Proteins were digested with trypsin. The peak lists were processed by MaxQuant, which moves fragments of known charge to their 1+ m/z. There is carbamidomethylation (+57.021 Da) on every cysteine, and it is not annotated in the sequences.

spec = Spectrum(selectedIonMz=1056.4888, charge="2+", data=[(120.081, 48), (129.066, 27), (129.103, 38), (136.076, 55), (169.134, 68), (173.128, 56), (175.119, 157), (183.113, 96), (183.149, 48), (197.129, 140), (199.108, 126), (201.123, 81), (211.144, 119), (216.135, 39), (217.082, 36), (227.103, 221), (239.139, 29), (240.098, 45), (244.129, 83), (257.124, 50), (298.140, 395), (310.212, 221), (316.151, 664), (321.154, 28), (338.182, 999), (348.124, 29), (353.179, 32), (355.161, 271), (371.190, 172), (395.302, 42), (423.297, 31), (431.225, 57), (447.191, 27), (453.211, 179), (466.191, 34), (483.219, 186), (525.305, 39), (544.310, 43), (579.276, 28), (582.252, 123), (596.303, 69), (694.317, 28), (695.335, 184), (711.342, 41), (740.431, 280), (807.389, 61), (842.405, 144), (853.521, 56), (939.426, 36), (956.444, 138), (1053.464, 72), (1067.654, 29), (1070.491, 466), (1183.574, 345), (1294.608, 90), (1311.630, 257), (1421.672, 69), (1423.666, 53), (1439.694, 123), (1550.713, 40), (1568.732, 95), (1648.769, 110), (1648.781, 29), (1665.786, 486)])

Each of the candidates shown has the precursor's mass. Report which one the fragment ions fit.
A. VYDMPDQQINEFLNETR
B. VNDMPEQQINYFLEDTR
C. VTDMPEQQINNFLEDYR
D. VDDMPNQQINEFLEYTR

Choice C, VTDMPEQQINNFLEDYR. Per candidate, the matched b and y ions number 1 for A, 1 for B, 16 for C and 1 for D.

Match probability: 99%
Peaks accounted for: immonium F 120.081, immonium Y 136.076, a2 173.128, y1 175.119, b2-H2O 183.113, int PE-CO 199.108, b2 201.123, int TD 217.082, int PE 227.103, int QQ 257.124, b3-H2O 298.140, b3 316.151, y2-NH3 321.154, y2 338.182, int TDM 348.124, int PEQ 355.161, b4 447.191, y3 453.211, int PEQQ 483.219, y4 582.252, int PEQQI 596.303, y5 695.335, y11-H2O²⁺ 711.342, y6 842.405, y7-NH3 939.426, y7 956.444, y8-NH3 1053.464, y8 1070.491, y9 1183.574, y10-NH3 1294.608, y10 1311.630, y11-H2O 1421.672, y11 1439.694, y12-H2O 1550.713, y12 1568.732, y13-NH3 1648.769, y13 1665.786